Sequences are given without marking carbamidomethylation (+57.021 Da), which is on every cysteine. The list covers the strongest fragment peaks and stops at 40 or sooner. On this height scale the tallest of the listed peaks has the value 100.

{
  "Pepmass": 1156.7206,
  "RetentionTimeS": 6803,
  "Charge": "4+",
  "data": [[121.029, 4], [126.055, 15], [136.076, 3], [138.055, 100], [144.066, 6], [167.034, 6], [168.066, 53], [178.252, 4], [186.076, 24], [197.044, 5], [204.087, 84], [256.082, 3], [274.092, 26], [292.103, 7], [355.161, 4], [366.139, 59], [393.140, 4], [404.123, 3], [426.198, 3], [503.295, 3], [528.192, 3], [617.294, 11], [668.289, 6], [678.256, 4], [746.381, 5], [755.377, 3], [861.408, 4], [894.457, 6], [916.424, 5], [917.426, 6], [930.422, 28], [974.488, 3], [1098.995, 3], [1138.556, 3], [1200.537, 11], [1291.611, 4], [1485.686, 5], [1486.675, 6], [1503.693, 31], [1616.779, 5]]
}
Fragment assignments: none
Top hit: unassigned

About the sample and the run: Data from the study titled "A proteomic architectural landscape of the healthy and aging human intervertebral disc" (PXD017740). The sample under study is from Homo sapiens. Experimental condition: material: intervertebral disc; extract: 4M guanidine hydrochloride extract, tryptic peptides; fraction: high pH reversed-phase fraction 2. The protein sample was treated with trypsin for digestion. Acquired on Orbitrap Fusion Lumos with HCD.